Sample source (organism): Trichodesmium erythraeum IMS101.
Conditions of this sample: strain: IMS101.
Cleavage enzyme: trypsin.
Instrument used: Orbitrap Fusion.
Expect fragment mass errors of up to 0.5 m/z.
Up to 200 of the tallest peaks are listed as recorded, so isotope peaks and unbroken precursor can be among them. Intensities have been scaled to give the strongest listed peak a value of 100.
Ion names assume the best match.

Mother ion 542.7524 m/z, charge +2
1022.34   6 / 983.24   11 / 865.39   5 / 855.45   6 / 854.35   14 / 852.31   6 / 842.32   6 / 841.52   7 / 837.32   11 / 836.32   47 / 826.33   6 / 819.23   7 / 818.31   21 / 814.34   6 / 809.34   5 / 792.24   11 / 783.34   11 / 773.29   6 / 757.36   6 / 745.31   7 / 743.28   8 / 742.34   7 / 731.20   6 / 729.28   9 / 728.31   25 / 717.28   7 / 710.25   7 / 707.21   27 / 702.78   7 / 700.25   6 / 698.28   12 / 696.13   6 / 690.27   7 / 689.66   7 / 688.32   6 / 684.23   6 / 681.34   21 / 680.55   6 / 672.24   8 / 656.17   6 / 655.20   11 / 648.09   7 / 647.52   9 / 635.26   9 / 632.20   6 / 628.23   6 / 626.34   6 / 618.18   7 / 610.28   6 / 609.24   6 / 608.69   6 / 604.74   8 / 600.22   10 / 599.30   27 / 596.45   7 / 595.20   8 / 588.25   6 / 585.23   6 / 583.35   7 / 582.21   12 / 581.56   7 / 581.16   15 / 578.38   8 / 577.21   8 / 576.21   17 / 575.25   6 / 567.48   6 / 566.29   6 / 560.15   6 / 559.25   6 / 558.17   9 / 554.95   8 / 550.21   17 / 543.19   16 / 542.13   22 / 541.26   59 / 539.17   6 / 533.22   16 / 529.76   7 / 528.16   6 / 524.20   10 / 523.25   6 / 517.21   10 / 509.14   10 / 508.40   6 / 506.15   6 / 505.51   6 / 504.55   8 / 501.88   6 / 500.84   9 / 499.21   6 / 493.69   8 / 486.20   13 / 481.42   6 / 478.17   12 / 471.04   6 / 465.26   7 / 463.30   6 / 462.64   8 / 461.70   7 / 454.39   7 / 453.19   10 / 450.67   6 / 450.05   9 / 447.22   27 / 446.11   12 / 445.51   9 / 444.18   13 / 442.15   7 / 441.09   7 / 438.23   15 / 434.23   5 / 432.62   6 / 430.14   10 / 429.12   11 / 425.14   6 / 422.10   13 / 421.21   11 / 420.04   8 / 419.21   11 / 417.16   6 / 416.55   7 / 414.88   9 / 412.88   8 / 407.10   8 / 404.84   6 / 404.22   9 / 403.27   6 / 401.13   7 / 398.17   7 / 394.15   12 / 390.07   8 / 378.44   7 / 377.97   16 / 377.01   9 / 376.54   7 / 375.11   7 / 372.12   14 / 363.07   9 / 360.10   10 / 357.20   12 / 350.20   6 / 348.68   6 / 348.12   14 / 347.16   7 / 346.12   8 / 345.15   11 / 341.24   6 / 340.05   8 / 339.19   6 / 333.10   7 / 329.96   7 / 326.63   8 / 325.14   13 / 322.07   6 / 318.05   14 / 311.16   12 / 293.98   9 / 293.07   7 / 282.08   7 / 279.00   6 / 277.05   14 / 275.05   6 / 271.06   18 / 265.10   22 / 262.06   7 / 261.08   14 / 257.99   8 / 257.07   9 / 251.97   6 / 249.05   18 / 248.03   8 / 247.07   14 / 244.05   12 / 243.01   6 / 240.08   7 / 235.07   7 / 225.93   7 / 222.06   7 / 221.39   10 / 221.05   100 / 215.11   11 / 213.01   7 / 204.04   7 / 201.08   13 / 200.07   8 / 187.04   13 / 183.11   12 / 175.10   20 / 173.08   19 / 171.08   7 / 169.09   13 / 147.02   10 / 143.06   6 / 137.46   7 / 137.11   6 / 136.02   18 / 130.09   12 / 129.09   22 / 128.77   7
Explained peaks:
y1 +K	147.02
y2 +N	261.08
y3 +S	348.12
y4 +V	447.22
y5 +E	576.21
y6 +M	707.21
y7 +E	836.32
b2 +TF	249.05
b4 +EM	509.14
y1-18	129.09
y2-17	244.05
y5-18	558.17
y6-17	690.27
y7-18	818.31
b3-18	360.10
a2	221.05
y5 13C	577.21
y7 13C	837.32
Peptide candidates:
1. TFEMEVSNK 0.99
Mods: none; Elemental formula: C46H73N11O17S; Calculated mass: 1083.4907 Da; Share of listed intensity explained: 19%; Bonds covered: 7 of 8; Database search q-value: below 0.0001; Protein: Pathogenesis related protein-like (Tery_2575, Q111Q2); Protein positions: 70-78; Precursor neutral mass: 1083.490 Da; Order not shown by the fragments: T1-F2